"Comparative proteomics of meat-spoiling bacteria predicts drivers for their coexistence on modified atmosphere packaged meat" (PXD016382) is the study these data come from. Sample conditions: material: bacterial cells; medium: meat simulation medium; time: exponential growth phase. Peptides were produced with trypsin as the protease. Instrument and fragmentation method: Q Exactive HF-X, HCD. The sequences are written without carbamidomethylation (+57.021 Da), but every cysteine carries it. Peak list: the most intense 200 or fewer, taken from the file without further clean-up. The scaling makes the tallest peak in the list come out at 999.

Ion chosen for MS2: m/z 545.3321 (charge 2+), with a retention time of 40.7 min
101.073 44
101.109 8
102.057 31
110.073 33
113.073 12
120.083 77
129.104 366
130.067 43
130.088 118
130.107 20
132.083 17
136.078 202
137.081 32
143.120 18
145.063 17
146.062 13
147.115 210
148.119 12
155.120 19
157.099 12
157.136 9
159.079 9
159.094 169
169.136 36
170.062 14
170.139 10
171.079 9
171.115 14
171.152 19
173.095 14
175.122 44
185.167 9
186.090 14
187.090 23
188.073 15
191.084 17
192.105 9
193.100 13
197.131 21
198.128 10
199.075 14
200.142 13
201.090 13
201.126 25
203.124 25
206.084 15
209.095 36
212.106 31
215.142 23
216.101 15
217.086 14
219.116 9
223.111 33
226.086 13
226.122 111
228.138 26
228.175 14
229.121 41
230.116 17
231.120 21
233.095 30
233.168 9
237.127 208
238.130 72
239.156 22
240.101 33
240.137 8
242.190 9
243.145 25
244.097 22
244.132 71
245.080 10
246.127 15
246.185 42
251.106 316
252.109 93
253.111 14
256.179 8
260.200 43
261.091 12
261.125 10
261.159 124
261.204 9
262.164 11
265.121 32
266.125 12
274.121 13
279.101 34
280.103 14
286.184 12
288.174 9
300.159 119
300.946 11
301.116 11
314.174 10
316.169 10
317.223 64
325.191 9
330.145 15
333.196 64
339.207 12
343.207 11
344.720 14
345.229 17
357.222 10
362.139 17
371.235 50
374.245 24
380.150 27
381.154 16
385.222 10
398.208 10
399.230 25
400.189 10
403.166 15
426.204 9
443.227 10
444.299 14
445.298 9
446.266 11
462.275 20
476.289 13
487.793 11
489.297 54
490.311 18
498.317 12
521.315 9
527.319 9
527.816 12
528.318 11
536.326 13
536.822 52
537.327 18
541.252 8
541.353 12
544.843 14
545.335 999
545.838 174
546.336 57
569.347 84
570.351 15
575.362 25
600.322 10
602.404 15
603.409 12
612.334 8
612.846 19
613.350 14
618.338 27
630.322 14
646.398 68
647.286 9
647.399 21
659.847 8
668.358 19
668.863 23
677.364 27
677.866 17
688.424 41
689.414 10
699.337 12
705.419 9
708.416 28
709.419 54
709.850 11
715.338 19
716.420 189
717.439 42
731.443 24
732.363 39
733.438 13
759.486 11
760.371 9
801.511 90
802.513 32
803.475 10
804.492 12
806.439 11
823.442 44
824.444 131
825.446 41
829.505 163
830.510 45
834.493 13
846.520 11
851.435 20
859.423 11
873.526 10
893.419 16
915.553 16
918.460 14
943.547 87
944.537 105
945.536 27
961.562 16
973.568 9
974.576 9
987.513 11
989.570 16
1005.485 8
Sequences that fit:
1. VRELAFLNK	fairly high, 95%
Modifications: none
Elemental formula: C50H84N14O13
Calculated mass: 1088.6342 Da
Precursor error: +14.1 ppm
Explained intensity: 42%
Backbone bonds with an ion: 6 of 8
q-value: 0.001
Order not shown by the fragments: V1-R2, L4-A5
Marked peaks: 101.109: immonium K, 102.057: immonium E, 120.083: immonium F, 129.104: y1-H2O, 130.088: y1-NH3, 130.107: y1-H2O isotope, 147.115: y1, 148.119: y1 isotope, 239.156: b2-NH3, 244.132: y2-NH3, 256.179: b2, 261.159: y2, 262.164: y2 isotope, 314.174: int. ELA, 374.245: y3, 385.222: b3, 521.315: y4, 536.326: precursor-H2O++, 536.822: precursor-NH3++, 537.327: precursor-NH3++ isotope, 541.353: a5, 545.335: precursor++, 545.838: precursor++ isotope, 546.336: precursor++ 2nd isotope, 569.347: b5, 570.351: b5 isotope, 688.424: a6, 716.420: b6, 801.511: a7, 802.513: a7 isotope, 829.505: b7, 830.510: b7 isotope, 915.553: a8, 943.547: b8, 973.568: y8-NH3, 974.576: y8-NH3 isotope
Probable second peptide in the scan: SGANIAISSIR [z=2] - 145.063: b2, 175.122: y1, 216.101: b3, 330.145: b4, 462.275: y4, 575.362: y5, 646.398: y6, 759.486: y7, 873.526: y8